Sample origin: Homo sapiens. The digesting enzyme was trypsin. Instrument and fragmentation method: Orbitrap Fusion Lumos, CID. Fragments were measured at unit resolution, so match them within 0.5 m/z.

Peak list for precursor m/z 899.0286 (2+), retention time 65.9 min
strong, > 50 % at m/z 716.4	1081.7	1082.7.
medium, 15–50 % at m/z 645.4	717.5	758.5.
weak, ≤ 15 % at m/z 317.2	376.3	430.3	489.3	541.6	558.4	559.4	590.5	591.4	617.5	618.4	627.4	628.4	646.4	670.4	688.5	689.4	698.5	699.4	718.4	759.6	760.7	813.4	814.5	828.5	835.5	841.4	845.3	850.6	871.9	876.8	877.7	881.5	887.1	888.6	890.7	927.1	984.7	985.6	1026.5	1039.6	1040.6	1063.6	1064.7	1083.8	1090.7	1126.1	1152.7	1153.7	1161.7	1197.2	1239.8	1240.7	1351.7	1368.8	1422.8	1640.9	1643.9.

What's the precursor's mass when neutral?
Evaluating 2 × (m/z − 1.00728) gives 1796.043 Da.

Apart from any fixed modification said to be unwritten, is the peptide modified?
Yes. Present: a TMT 6/10/11-plex tag on the N-terminus and a TMT 6/10/11-plex tag on K13.

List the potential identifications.
[TMT6plex]-SIQSAPPEPATLK[TMT6plex] [99%]

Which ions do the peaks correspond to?
317.2 -> b_1; 376.3 -> y_1; 430.3 -> b_2; 489.3 -> y_2; 541.6 -> y_8^2; 558.4 -> b_3; 559.4 -> b_3 13C; 590.5 -> y_3; 617.5 -> a_4; 627.4 -> b_4-H2O; 645.4 -> b_4; 646.4 -> b_4 13C; 688.5 -> a_5; 698.5 -> b_5-H2O; 716.4 -> b_5; 758.5 -> y_5; 759.6 -> y_5 13C; 813.4 -> b_6; 984.7 -> y_7; 1039.6 -> b_8; 1063.6 -> y_8-H2O; 1081.7 -> y_8; 1152.7 -> y_9; 1239.8 -> y_10

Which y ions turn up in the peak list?
y1, y2, y3, y5, y7, y8, y9 and y10.

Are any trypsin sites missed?
No.

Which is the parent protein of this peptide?
Calpastatin (CAST, P20810), residues 414 to 426.